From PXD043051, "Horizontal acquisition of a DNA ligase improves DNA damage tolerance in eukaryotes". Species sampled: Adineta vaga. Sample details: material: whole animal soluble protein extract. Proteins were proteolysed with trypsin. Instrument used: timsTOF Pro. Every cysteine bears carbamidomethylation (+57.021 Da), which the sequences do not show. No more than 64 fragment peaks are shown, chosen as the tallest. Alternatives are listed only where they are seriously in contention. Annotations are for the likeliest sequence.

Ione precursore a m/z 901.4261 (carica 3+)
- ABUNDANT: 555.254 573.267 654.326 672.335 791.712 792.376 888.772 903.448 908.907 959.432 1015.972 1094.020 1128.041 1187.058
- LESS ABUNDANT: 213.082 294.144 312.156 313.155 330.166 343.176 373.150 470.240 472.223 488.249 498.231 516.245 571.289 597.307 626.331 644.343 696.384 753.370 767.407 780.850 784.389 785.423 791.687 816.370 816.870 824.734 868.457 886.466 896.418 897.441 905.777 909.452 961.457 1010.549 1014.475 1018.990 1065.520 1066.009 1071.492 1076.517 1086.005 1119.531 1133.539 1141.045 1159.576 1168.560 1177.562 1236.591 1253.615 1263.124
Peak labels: y5 at 597.307 | y6 +V at 696.384 | y13++ at 780.850 | y14++ +A at 816.370 | y16++ +GQ at 908.907 | y17++ +T at 959.432 | y18++ +L at 1015.972 | y20++ +GV at 1094.020 | y21++ +W at 1187.058 | y21+++ at 791.712 | y22++ +V at 1236.591 | y22+++ at 824.734 | b3 +ETV at 330.166 | b4 +W at 516.245 | b5 +G at 573.267 | b6 +V at 672.335 | b7 +L at 785.423 | b8 +T at 886.466 | y11-H2O at 1253.615 | b3-H2O at 312.156 | b4-H2O at 498.231 | b5-H2O at 555.254 | b6-H2O at 654.326 | b7-H2O at 767.407 | b8-H2O at 868.457 | a4 at 488.249 | a6 at 644.343 | int(VWG) at 343.176 | y14++ iso1 at 816.870
Hits:
* ETVWGVLTGQACECTSNLVGHEVR - very strong, 99%
Modified residues: only the fixed ones
Elemental formula: C113H180N34O39S2
Calculated monoisotopic mass: 2701.2588 Da
Matched intensity: 59%
Neutral mass: 2701.256 Da
Order not shown by the fragments: E1-T2, G9-Q10, C12-L18, G20-R24